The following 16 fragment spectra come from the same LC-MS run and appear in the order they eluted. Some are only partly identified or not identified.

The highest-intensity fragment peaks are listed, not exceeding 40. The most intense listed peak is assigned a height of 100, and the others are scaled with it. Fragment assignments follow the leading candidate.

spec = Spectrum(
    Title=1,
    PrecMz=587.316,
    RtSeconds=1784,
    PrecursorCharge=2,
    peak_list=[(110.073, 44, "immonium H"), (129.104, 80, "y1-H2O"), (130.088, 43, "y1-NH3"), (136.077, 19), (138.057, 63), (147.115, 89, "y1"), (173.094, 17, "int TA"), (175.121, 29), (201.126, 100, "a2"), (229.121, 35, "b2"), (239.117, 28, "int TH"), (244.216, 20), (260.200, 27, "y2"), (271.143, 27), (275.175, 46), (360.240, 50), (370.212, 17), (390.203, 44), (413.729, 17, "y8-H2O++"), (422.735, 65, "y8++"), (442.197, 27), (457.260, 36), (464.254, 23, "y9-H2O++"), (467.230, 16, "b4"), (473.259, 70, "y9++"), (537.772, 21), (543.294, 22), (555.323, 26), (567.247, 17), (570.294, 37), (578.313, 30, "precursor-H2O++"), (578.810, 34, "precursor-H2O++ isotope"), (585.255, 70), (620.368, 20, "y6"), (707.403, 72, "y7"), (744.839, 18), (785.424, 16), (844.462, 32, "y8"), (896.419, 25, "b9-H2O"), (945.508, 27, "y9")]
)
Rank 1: DITHSSTATLK
ID confidence: 99%
Competing matches: n/a
Chemical formula: C49H84N14O19
Calculated mass: 1172.6037 Da
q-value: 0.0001
Measured neutral mass: 1172.617 Da

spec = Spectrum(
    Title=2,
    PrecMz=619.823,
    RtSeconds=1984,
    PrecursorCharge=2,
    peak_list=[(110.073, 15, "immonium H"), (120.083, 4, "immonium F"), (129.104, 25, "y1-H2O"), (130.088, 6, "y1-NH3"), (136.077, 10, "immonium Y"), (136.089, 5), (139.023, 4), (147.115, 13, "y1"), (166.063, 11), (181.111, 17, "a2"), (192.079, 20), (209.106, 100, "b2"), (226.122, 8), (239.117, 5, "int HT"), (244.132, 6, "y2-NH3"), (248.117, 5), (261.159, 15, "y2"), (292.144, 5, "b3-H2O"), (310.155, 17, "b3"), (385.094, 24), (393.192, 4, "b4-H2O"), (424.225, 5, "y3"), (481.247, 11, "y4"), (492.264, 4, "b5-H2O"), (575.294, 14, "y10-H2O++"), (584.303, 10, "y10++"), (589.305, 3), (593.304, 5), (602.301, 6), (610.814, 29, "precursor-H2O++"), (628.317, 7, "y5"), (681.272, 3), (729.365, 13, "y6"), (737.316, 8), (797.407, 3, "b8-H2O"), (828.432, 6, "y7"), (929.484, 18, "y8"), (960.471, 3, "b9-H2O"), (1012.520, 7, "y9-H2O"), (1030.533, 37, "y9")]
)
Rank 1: AHTTVTFGYNK
ID confidence: 99%
Competing matches: n/a
Chemical formula: C56H83N15O17
Calculated mass: 1237.6091 Da
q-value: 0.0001
Measured neutral mass: 1237.631 Da

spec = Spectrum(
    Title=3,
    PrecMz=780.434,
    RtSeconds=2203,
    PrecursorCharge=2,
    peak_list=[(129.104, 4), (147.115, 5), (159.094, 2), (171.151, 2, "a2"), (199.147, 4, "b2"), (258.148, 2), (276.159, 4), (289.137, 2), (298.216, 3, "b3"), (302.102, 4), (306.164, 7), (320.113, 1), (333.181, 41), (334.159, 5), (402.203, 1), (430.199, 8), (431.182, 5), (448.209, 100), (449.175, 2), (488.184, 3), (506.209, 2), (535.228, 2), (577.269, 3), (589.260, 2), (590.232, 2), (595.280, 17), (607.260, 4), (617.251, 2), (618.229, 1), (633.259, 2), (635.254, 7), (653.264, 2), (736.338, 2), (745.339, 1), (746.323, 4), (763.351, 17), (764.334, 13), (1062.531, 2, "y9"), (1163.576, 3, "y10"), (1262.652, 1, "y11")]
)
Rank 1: VVVVTTDSQTQINR
ID confidence: 55%
Competing matches: VVVVTTNSQTQIDR - 35%
Different peptides fit this precursor.
Measured neutral mass: 1558.853 Da

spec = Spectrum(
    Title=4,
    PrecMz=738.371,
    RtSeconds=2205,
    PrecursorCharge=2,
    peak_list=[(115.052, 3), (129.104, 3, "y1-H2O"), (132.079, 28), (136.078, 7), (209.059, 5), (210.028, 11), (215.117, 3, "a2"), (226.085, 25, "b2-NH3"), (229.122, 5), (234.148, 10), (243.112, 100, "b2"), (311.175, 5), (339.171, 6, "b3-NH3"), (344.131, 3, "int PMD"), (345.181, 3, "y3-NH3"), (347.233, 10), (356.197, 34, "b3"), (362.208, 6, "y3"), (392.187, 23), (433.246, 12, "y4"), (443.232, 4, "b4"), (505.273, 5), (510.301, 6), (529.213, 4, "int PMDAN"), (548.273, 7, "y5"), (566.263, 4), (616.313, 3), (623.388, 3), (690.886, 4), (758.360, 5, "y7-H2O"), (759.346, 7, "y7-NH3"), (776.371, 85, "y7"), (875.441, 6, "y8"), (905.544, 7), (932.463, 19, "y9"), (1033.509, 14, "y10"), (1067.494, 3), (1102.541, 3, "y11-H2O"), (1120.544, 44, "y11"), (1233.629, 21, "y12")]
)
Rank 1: NQISTGVPMDANTK
ID confidence: 99%
Competing matches: n/a
Chemical formula: C60H102N18O23S
Calculated mass: 1474.7086 Da
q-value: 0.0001
Species: Leuconostoc gelidum
Measured neutral mass: 1474.727 Da

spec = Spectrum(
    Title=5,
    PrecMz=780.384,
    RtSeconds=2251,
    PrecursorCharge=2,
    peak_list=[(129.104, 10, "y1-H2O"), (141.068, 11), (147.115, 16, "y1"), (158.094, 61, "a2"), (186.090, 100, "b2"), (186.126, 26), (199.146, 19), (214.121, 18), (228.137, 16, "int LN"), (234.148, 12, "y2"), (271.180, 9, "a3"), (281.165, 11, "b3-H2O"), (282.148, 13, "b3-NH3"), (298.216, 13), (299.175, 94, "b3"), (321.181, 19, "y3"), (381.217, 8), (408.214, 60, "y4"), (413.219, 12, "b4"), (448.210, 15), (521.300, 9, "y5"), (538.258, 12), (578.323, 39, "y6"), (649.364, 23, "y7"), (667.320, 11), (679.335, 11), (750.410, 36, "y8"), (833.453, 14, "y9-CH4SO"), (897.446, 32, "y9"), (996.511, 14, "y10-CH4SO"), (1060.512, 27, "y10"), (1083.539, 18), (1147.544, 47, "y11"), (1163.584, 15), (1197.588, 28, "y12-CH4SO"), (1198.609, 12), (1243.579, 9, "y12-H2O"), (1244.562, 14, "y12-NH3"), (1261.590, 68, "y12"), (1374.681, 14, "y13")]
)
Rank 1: NALNSYM(ox)TAGISSSK
ID confidence: 99%
Competing matches: n/a
Chemical formula: C64H106N18O25S
Calculated mass: 1558.7297 Da
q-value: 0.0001
Measured neutral mass: 1558.753 Da

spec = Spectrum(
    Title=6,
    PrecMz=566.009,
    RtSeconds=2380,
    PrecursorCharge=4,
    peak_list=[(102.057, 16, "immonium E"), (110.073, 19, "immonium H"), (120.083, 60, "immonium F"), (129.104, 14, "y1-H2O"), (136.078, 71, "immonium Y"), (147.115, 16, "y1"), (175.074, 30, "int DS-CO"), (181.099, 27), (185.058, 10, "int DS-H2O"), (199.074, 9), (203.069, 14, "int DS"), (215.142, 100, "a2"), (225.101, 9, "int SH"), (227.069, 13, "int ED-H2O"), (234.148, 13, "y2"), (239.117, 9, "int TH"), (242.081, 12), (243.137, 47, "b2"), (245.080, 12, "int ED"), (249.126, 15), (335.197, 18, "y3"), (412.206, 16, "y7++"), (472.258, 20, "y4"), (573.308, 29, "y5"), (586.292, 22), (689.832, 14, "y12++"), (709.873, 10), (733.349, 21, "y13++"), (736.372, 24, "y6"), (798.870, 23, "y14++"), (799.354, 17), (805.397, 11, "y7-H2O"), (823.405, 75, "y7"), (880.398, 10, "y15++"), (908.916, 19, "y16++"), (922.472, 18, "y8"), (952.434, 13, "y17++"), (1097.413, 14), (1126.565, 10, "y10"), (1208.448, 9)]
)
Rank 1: IEDSGYMSHDGFVSYTHTSK
ID confidence: 99%
Competing matches: n/a
Chemical formula: C98H141N25O35S
Calculated mass: 2259.9743 Da
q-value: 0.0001
Measured neutral mass: 2260.007 Da

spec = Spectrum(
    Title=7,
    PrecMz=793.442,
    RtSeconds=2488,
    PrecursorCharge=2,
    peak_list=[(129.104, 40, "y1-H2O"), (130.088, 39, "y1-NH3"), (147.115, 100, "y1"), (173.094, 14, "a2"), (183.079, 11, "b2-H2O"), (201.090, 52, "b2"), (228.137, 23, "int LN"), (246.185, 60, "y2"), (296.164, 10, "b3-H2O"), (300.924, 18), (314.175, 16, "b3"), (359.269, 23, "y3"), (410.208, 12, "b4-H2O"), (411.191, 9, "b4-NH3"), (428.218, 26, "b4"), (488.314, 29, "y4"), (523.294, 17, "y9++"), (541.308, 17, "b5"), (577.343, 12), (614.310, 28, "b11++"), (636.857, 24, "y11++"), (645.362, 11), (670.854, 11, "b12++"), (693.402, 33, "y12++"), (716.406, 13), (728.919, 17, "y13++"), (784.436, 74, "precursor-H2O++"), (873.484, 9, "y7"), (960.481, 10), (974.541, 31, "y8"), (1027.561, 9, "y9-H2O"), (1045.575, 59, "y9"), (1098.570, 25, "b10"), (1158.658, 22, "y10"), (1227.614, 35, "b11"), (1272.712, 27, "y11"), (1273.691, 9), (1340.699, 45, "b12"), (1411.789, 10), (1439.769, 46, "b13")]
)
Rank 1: EALNLATNRDELVK
ID confidence: 99%
Competing matches: n/a
Chemical formula: C67H116N20O24
Calculated mass: 1584.8471 Da
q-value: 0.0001
Measured neutral mass: 1584.869 Da

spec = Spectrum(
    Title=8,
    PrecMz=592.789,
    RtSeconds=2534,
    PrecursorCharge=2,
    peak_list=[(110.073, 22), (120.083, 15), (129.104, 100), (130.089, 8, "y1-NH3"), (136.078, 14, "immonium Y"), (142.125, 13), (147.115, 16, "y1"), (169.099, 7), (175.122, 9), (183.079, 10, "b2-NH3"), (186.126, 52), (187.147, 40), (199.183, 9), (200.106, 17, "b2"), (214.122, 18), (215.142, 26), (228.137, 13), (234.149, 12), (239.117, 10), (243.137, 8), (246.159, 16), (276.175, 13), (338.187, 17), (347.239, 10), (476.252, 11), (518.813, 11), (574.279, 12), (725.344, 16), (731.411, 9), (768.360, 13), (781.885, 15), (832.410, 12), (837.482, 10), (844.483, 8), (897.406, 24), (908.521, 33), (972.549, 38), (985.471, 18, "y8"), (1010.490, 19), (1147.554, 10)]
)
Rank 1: AQYSSDWSLK
ID confidence: 60%
Competing matches: n/a
Measured neutral mass: 1183.563 Da

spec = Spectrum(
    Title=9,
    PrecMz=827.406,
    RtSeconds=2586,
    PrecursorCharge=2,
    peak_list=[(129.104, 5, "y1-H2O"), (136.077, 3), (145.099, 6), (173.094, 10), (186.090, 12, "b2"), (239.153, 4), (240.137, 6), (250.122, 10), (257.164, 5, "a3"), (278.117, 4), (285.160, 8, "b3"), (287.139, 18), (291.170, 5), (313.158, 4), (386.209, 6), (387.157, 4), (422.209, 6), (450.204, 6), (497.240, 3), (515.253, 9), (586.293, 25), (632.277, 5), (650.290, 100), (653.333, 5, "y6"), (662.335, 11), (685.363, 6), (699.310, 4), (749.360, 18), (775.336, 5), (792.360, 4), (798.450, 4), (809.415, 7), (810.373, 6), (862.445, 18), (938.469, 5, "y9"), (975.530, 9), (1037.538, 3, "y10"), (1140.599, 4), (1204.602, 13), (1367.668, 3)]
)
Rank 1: ANVANM(ox)VEGVSNGFTK
ID confidence: 90%
Competing matches: n/a
Chemical formula: C69H112N20O25S
Calculated mass: 1652.7828 Da
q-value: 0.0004
Measured neutral mass: 1652.797 Da
Likely interfering peptide: TANYNNILVPM(ox)DGSK (2+), giving 173.094 b2; 287.139 b3; 291.170 y3; 450.204 b4; 650.290 y6; 749.360 y7; 862.445 y8; 975.530 y9

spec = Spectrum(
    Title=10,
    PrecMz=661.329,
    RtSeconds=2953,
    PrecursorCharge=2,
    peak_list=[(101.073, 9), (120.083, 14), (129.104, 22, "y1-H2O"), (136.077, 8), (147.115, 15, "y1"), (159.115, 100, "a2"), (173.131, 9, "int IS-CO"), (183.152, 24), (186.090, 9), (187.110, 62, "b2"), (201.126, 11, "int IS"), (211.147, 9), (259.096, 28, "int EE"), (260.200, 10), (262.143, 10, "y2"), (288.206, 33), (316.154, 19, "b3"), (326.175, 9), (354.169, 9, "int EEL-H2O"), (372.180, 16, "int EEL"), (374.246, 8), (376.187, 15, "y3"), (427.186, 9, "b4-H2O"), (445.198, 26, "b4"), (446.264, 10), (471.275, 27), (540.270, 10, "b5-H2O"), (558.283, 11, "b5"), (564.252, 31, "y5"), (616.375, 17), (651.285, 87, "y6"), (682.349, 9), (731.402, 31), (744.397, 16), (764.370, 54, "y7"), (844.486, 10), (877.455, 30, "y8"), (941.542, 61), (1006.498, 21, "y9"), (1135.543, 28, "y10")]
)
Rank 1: SVEELISGMNDK
ID confidence: 99%
Competing matches: n/a
Chemical formula: C54H92N14O22S
Calculated mass: 1320.6231 Da
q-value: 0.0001
Measured neutral mass: 1320.643 Da

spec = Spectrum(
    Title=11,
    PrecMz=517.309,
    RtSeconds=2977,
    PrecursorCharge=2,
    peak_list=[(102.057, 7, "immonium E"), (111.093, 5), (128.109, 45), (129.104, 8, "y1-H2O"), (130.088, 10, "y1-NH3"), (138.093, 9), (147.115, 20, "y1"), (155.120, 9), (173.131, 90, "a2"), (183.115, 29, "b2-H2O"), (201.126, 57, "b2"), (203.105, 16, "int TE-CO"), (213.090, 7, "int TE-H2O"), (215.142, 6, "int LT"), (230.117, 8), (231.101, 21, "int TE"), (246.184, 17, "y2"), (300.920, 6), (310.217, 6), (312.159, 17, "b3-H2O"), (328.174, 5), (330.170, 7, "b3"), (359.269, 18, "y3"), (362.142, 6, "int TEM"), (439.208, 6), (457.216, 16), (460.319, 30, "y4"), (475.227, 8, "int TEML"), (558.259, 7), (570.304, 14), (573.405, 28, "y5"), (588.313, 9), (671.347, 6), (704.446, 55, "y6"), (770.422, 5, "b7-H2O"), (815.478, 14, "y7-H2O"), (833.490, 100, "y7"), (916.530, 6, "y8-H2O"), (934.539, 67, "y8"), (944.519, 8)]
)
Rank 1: VTEMLTLVK
ID confidence: 99%
Competing matches: n/a
Chemical formula: C46H84N10O14S
Calculated mass: 1032.5889 Da
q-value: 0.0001
Measured neutral mass: 1032.603 Da

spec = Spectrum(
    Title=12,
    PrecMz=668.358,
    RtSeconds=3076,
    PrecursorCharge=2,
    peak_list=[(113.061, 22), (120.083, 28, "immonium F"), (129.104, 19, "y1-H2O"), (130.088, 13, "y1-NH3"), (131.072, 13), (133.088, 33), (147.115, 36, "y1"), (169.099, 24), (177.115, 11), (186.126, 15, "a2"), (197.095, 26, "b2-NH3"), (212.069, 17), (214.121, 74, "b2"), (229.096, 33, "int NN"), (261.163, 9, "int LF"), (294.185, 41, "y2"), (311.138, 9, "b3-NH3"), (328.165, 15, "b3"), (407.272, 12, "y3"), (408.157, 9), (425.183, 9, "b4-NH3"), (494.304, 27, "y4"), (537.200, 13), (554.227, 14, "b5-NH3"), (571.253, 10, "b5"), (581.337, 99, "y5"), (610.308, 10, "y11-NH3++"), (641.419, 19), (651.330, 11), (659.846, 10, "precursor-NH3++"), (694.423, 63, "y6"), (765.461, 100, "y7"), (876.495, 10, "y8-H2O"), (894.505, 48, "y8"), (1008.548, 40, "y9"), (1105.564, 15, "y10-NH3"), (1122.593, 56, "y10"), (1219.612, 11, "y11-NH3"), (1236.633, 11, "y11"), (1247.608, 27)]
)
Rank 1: VNNNEAISSLFK
ID confidence: 99%
Competing matches: n/a
Chemical formula: C58H94N16O20
Calculated mass: 1334.6830 Da
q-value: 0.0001
Measured neutral mass: 1334.701 Da

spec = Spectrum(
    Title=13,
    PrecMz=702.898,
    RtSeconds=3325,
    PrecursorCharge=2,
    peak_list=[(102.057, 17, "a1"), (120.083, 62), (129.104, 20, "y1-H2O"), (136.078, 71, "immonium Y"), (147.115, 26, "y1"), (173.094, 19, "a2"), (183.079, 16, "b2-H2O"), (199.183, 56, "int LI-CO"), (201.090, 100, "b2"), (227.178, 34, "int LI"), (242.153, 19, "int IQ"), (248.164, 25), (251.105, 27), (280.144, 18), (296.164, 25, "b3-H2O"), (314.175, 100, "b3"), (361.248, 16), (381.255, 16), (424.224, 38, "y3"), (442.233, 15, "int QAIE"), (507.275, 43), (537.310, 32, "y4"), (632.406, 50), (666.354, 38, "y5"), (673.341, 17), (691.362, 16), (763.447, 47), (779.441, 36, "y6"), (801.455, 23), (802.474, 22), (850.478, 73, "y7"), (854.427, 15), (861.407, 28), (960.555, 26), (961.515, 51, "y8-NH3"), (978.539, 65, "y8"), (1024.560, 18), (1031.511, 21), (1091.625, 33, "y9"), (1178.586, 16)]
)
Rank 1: EALIQAIEINYK
ID confidence: 99%
Competing matches: n/a
Chemical formula: C64H105N15O20
Calculated mass: 1403.7660 Da
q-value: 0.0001
Measured neutral mass: 1403.781 Da
Likely interfering peptide: AAHLNPSYTENFMGTLLTK (3+), giving 248.164 y2; 280.144 b3; 361.248 y3; 507.275 b5; 632.406 y6; 691.362 b7; 763.447 y7; 854.427 b8; 1024.560 y9

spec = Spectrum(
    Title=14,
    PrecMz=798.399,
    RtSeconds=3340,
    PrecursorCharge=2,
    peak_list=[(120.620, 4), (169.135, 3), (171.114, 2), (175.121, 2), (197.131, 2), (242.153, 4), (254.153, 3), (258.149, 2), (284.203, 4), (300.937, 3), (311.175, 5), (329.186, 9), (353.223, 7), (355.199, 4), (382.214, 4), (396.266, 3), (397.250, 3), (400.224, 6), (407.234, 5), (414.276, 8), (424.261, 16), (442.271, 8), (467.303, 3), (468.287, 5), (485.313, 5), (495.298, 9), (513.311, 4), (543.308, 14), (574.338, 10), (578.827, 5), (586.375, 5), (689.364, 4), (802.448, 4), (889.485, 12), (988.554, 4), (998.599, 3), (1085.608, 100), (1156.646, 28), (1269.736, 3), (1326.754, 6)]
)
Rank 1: TMQWLHNYFDLK
ID confidence: 60%
Competing matches: n/a
Measured neutral mass: 1594.783 Da

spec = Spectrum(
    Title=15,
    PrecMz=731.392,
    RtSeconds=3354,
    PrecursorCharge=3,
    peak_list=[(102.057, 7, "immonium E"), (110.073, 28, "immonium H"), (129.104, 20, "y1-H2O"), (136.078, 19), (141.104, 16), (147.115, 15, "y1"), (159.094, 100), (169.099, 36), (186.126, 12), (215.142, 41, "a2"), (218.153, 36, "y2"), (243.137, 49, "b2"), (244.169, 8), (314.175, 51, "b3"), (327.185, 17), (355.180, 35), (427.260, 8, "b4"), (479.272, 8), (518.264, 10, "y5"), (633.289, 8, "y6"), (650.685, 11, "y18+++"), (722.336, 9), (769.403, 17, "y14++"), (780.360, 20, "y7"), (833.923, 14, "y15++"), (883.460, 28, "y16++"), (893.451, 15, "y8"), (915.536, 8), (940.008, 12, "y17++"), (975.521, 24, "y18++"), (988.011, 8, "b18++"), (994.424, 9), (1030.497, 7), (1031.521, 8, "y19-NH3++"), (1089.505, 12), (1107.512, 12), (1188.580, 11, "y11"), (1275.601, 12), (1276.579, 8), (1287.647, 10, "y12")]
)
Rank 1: LEAIVEHLVSAHLFDNADAK
ID confidence: 99%
Competing matches: n/a
Chemical formula: C98H154N26O31
Calculated mass: 2191.1273 Da
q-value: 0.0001
Measured neutral mass: 2191.154 Da

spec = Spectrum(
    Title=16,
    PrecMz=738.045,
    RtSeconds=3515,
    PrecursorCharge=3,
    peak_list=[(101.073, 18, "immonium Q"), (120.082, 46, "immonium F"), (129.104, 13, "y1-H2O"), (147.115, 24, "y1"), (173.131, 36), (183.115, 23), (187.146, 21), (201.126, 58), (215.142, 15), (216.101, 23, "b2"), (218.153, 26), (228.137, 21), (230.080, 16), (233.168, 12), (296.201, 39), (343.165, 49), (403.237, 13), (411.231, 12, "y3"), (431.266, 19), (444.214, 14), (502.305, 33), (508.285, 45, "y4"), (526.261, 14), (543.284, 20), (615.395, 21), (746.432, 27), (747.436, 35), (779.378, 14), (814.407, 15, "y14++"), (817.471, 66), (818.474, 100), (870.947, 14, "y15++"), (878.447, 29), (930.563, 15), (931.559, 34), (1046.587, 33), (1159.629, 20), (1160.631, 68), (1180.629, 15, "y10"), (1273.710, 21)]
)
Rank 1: TNQQLNDFAGFAFHLPYTK
ID confidence: 90%
Competing matches: n/a
Chemical formula: C103H146N26O29
Calculated mass: 2211.0749 Da
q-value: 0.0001
Measured neutral mass: 2211.113 Da
Likely interfering peptide: VTINDIAMIANVAK (2+), giving 201.126 b2; 218.153 y2; 431.266 y4; 502.305 y5; 543.284 b5; 615.395 y6; 746.432 y7; 817.471 y8; 930.563 y9; 1159.629 y11

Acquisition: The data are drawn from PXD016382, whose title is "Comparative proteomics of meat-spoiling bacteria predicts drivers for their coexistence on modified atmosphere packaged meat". Conditions of this sample: material: bacterial cells; medium: meat simulation medium; time: exponential growth phase. Digested with trypsin. Fragmentation by HCD; spectra measured on Q Exactive HF-X.